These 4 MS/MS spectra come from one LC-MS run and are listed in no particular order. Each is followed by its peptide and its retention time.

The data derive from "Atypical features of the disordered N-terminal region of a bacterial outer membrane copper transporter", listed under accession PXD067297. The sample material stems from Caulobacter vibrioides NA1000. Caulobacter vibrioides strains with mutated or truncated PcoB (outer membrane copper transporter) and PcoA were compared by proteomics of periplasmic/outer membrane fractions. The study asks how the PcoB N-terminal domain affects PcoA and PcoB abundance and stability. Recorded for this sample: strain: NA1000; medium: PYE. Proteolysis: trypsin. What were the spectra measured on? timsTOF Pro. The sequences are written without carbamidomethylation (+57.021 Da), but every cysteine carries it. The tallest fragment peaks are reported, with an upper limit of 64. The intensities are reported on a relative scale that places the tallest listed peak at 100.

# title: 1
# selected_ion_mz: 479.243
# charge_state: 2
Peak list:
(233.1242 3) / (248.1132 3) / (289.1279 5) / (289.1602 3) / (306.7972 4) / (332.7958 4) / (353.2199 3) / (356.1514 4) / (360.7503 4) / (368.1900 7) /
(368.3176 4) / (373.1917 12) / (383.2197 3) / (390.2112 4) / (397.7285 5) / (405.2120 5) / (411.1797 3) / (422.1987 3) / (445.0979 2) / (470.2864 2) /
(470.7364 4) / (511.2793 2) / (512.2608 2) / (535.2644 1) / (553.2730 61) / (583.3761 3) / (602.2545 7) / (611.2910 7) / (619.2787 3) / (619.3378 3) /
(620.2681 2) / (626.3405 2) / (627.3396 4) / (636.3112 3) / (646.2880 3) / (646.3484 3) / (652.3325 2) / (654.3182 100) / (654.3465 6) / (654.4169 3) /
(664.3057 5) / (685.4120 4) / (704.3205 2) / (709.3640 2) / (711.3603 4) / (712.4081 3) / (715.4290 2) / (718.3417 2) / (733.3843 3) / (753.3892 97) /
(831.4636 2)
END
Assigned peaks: y2+ +NR at 289.16; y3+ +T at 390.21; y4+ +Y at 553.27; y5+ +T at 654.32; y6+ +V at 753.39; b4+ at 405.21; y4-H2O+ at 535.26; y5-H2O+ at 636.31; y6-H2O++ at 368.19
Match: GFVTYTNR (99%)
Recorded at 22.6 min

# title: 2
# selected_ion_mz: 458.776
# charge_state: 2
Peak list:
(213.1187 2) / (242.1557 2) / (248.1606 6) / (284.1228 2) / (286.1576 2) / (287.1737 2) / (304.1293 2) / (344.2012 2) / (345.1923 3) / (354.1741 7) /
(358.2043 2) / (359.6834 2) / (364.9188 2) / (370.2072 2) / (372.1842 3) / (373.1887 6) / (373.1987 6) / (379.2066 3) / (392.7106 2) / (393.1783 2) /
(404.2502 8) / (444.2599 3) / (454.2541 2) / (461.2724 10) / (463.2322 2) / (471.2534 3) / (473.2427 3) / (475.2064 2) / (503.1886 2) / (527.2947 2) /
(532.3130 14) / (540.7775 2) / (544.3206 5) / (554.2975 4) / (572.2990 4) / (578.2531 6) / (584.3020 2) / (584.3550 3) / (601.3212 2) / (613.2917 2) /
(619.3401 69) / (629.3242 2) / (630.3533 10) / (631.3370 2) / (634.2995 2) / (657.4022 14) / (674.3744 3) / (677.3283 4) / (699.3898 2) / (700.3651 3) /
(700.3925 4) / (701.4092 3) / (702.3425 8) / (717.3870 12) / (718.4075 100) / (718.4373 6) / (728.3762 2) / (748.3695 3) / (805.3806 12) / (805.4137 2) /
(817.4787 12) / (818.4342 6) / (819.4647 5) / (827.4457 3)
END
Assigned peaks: y2+ +TK at 248.16; y4+ +GV at 404.25; y5+ +G at 461.27; y6+ +A at 532.31; y7+ +S at 619.34; y8+ +V at 718.41; y9+ +V at 817.48; y8-H2O+ at 700.39
Match: VVVSAGGVTK (99%)
Recorded at 19.9 min

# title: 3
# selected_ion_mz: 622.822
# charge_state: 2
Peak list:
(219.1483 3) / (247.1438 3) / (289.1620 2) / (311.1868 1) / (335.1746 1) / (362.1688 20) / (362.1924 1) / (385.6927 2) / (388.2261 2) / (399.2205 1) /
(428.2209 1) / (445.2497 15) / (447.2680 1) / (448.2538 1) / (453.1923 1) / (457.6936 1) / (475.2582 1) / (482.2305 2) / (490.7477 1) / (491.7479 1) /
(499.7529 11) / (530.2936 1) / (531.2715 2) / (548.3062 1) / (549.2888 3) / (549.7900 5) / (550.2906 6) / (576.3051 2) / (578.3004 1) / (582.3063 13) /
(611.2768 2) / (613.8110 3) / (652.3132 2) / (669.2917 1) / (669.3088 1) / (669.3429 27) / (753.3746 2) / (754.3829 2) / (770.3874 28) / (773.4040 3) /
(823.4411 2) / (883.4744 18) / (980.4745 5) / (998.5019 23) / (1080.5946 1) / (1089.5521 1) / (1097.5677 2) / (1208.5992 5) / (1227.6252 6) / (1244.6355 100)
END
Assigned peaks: y2+ +NR at 289.16; y3+ +V at 388.23; y4+ +G at 445.25; y5+ +H at 582.31; y6+ +S at 669.34; y6++ at 335.17; y7+ +T at 770.39; y7++ at 385.69; y8+ +L at 883.47; y9+ +D at 998.50; y9++ at 499.75; y10+ +V at 1097.57; y10++ at 549.29; b2+ +FV at 247.14; b3+ +D at 362.17; b4+ +L at 475.26; b5+ +T at 576.31; y4-NH3+ at 428.22; y6-NH3+ at 652.31; y9-H2O++ at 490.75; a2+ at 219.15; a5+ at 548.31; p-H2O++ at 613.81; p+ at 1244.64
Match: FVDLTSHGVNR (99%)
Recorded at 23.8 min

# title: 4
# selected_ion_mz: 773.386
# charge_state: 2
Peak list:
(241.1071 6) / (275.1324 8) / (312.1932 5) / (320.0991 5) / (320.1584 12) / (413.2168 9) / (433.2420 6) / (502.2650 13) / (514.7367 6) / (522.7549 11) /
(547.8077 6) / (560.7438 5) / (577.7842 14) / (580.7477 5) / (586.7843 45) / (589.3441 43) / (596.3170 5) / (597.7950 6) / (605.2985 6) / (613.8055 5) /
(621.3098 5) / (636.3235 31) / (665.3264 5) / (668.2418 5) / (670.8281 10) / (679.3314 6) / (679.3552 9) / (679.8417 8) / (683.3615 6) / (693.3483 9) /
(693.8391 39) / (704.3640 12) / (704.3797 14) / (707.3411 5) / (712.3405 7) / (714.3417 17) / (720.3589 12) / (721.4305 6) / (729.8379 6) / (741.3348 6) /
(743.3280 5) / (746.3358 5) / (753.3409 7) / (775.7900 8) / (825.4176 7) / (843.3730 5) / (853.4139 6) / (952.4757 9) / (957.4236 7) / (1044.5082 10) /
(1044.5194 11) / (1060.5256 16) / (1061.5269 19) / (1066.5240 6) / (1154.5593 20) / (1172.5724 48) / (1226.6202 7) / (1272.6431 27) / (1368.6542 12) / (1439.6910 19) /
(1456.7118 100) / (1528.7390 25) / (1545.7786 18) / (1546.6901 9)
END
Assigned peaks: y3+ +NAA at 275.13; y5+ +QV at 502.27; y9+ at 957.42; y11+ +LR at 1226.62; y11++ at 613.81; b3+ +GYV at 320.16; b4+ +L at 433.24; b5+ +R at 589.34; b6+ +D at 704.38; b9+ +PNE at 1044.51; b9++ at 522.75; b10+ +Q at 1172.57; b10++ at 586.78; b11++ +V at 636.32; b12++ +N at 693.35; b13+ +A at 1456.71; y11-NH3++ at 605.30; b10-H2O+ at 1154.56; b10-H2O++ at 577.78; b12-NH3+ at 1368.65; b13-NH3+ at 1439.69; b13-NH3++ at 720.36
Match: GYVLRDPNEQVNAA (99%)
Recorded at 25.1 min